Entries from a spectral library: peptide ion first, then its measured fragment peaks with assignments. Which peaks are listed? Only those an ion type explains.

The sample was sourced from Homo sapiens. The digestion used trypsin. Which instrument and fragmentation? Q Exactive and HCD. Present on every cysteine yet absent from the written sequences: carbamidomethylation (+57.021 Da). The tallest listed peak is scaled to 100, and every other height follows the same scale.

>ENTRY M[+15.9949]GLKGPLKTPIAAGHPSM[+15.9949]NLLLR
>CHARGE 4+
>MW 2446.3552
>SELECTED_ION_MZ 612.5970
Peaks
[110.071, 43] (immonium H)
[171.113, 8] (internal GL)
[175.119, 25] (y(1))
[183.149, 47] (internal PL-CO)
[185.128, 9] (internal IA)
[195.087, 7] (internal GH)
[199.107, 6] (internal TP)
[205.064, 14] (b(2))
[211.144, 21] (internal PL)
[242.186, 7] (internal LK)
[254.149, 6] (b(3)-CH4SO)
[266.124, 6] (internal AGH)
[282.181, 13] (internal PIA)
[288.203, 6] (y(2))
[290.153, 8] (a(3))
[318.148, 26] (b(3))
[337.161, 19] (internal AAGH)
[353.218, 7] (internal PIAA)
[396.260, 18] (internal LKGP)
[439.265, 7] (b(5)-CH4SO)
[448.270, 16] (y(8)-CH4SO++)
[462.770, 7] (b(9)-H2O++)
[471.775, 42] (b(9)++)
[480.270, 50] (y(8)++)
[502.613, 41] (y(14)+++)
[547.298, 39] (internal PIAAGH)
[616.348, 30] (y(12)-CH4SO++)
[628.413, 8] (y(5))
[648.347, 92] (y(12)++)
[649.403, 18] (b(7)-CH4SO)
[672.889, 15] (y(13)-CH4SO++)
[685.406, 6] (a(7))
[704.888, 32] (y(13)++)
[711.448, 6] (y(6)-CH4SO)
[713.400, 32] (b(7))
[721.416, 58] (y(14)-CH4SO++)
[744.915, 9] (b(15)++)
[753.415, 100] (y(14)++)
[771.940, 10] (y(15)-CH4SO++)
[772.442, 11] (y(15)-CH4SO++ iso1)
[775.446, 7] (y(6))
[777.498, 16] (b(8)-CH4SO)
[798.479, 10] (y(7)-CH4SO)
[803.938, 18] (y(15)++)
[841.495, 37] (b(8))
[862.478, 14] (y(7))
[878.548, 11] (b(9)-CH4SO)
[895.534, 60] (y(8)-CH4SO)
[942.540, 12] (b(9))
[959.533, 82] (y(8))
[1089.615, 8] (y(10)-CH4SO)
[1153.609, 11] (y(10))
[1295.685, 7] (y(12))
END
Confidence in the match: high

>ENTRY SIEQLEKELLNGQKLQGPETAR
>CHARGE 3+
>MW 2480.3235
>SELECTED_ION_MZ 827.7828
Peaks
[101.071, 12] (immonium Q)
[102.055, 10] (immonium E)
[173.128, 100] (a(2))
[175.119, 19] (y(1))
[201.123, 43] (b(2))
[240.098, 15] (internal EQ-H2O)
[240.134, 11] (internal EK-H2O)
[242.150, 7] (internal QL)
[243.134, 9] (internal IE)
[258.109, 28] (internal EQ)
[258.145, 6] (internal EK)
[312.155, 7] (b(3)-H2O)
[330.165, 17] (b(3))
[347.202, 7] (y(3))
[353.182, 8] (internal IEQ-H2O)
[371.193, 10] (internal IEQ)
[440.215, 6] (b(4)-H2O)
[458.224, 18] (b(4))
[500.282, 20] (y(9)++)
[571.308, 12] (b(5))
[573.299, 25] (y(5))
[592.822, 11] (y(11)++)
[630.320, 84] (y(6))
[649.843, 15] (y(12)++)
[682.336, 7] (b(6)-H2O)
[700.350, 9] (b(6))
[706.384, 17] (y(13)++)
[718.062, 13] (y(19)+++)
[718.395, 18] (y(19)+++ iso1)
[740.367, 9] (y(7)-H2O)
[741.350, 14] (y(7)-NH3)
[758.378, 82] (y(7))
[761.074, 31] (y(20)+++)
[762.926, 18] (y(14)++)
[818.439, 9] (y(15)-H2O++)
[818.938, 10] (y(15)-NH3++)
[821.776, 14] (parent-H2O+++)
[822.107, 45] (parent-NH3+++)
[853.473, 5] (b(15)-H2O++)
[853.972, 9] (b(15)-NH3++)
[862.482, 16] (b(15)++)
[871.463, 93] (y(8))
[882.983, 7] (y(16)-NH3++)
[891.496, 39] (y(16)++)
[926.517, 7] (b(16)++)
[927.013, 8] (b(16)++ iso1)
[947.010, 10] (y(17)-H2O++)
[947.507, 18] (y(17)-NH3++)
[956.017, 57] (y(17)++)
[957.487, 18] (b(8))
[999.556, 33] (y(9))
[1004.047, 11] (y(18)-NH3++)
[1012.560, 52] (y(18)++)
[1068.077, 20] (b(19)++)
[1070.575, 19] (b(9))
[1076.589, 22] (y(19)++)
[1127.615, 6] (y(10))
[1132.102, 11] (y(20)-H2O++)
[1132.602, 23] (y(20)-NH3++)
[1141.110, 46] (y(20)++)
[1183.656, 16] (b(10))
[1184.640, 24] (y(11))
[1298.683, 25] (y(12))
[1411.767, 11] (y(13))
[1482.780, 7] (b(13))
[1524.854, 7] (y(14))
END
Confidence in the match: high

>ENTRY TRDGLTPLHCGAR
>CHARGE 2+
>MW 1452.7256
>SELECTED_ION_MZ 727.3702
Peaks
[110.071, 25] (immonium H)
[112.087, 5] (immonium R-NH3)
[157.108, 5] (y(1)-H2O)
[175.119, 51] (y(1))
[241.129, 35] (b(2)-NH3)
[303.178, 7] (y(3))
[373.182, 36] (b(3))
[583.239, 7] (y(5)-NH3)
[604.797, 7] (b(11)++)
[640.310, 24] (b(12)++)
[644.332, 13] (b(6))
[676.851, 7] (y(12)++)
[713.342, 6] (y(6))
[718.364, 40] (parent-H2O++)
[718.858, 100] (parent-NH3++)
[810.401, 53] (y(7))
[826.473, 6] (a(8))
[854.472, 12] (b(8))
[911.447, 23] (y(8))
[991.529, 23] (b(9))
[1081.553, 43] (y(10))
[1178.566, 6] (y(11)-H2O)
[1196.575, 41] (y(11))
[1279.615, 25] (b(12))
END
Confidence in the match: high